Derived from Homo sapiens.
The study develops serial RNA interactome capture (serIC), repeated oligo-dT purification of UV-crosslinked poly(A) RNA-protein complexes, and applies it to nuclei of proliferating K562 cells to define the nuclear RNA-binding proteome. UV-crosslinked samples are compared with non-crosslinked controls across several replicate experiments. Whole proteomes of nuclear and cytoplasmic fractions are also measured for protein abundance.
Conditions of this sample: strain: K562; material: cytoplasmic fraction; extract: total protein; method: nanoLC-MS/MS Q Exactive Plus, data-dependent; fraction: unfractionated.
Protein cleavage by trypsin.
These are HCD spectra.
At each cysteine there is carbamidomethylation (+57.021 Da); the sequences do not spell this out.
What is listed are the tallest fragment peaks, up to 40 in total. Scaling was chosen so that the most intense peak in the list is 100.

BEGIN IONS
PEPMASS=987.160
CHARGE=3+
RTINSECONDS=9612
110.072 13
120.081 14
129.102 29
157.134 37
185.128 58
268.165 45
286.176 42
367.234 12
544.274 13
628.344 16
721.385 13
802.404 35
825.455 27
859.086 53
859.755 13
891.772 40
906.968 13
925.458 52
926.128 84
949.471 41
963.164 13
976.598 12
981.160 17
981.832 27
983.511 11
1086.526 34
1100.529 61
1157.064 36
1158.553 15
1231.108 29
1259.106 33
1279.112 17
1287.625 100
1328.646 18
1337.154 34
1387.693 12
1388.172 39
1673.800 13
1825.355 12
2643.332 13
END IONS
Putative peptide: ALTVGGFIEEEKEDLLQHFSTANQGPK via the M+1 peak
Est. probability: 90%
Modified residues: none | Explained intensity: 68% | Bond coverage: 10 of 26 | Protein match: RNA-binding protein 27 (RBM27, Q9P2N5) | Residues the ladder does not order: A1-L2, G6-F7, K12-Q17, S20-K27
Labelled peaks: 802.404: y8, 949.471: y9, 1086.526: y10, 906.968: y16(2+), 1100.529: y19(2+), 1157.064: y20(2+), 1259.106: y22(2+), 1287.625: y23(2+), 1337.154: y24(2+), 891.772: y24(3+), 1387.693: y25(2+), 925.458: y25(3+), 185.128: b2, 286.176: b3, 129.102: y1-18, 1279.112: y23-17(2+), 1328.646: y24-17(2+), 268.165: b3-18, 367.234: b4-18, 628.344: b7-18, 157.134: a2, 981.160: prec-17(3+), 110.072: imm(H), 120.081: imm(F)